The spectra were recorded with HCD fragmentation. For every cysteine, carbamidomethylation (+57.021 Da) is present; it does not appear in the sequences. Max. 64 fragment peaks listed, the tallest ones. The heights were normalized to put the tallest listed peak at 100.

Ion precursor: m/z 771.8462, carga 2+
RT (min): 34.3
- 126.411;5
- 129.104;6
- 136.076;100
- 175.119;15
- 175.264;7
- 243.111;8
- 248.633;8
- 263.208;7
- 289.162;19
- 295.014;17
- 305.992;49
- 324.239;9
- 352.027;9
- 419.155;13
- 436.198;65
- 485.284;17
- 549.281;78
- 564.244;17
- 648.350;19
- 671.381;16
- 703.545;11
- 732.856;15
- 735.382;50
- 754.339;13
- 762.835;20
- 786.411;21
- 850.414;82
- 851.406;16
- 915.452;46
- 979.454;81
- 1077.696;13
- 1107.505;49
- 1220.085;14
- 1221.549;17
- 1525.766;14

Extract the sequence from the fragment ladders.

From precursor m/z 771.8462 and charge 2+, the neutral mass comes to 1541.678 Da.

y ions in order from the C-terminus, measured from water plus a proton (19.018):
y1 175.119: +156.101 = R
y2 289.162: +114.043 = N
y3 436.198: +147.036 = M(+15.99)
y4 549.281: +113.083 = L/I
y5 648.350: +99.069 = V
y6 735.382: +87.032 = S
y7 850.414: +115.032 = D
y8 979.454: +129.040 = E
y10 1221.549: +242.095 = a gap that fits N + Q (order open)
What remains between the final y ion and the whole peptide (MH+)? 321.14 = a stretch of undetermined residues

From the N-terminus, the b series, with one proton (1.007) as its origin:
b ion 564.244: +563.237 = a stretch of undetermined residues
b ion 1107.505: +543.261 = a stretch of undetermined residues
The last b ion falls 417.17 short of MH+ minus water, which corresponds to a stretch of undetermined residues

These singly charged ions give only part of the sequence: [gap 321.14][gap 242.095]EDSVLM[+15.9949]NR. L is written for L/I.

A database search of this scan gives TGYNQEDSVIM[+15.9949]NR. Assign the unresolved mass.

321.14 = TGY (calculated 321.132)
242.095 = NQ (calculated 242.102)
Peptide mass: 1541.678 Da (calculated).

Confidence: confident, 99%
Labelled peaks:
m/z 136.08: Imm-Y
m/z 850.41: y7
m/z 979.45: y8
m/z 549.28: y4
m/z 436.20: y3
m/z 735.38: y6
m/z 1107.51: b10
m/z 915.45: y8-CH4SO
m/z 786.41: y7-CH4SO
m/z 762.84: precursor-H2O++
m/z 289.16: y2
m/z 648.35: y5
m/z 1221.55: y10
m/z 564.24: b5
m/z 485.28: y4-CH4SO
m/z 671.38: y6-CH4SO
m/z 175.12: y1
m/z 419.16: b4-NH3
m/z 243.11: internal NQ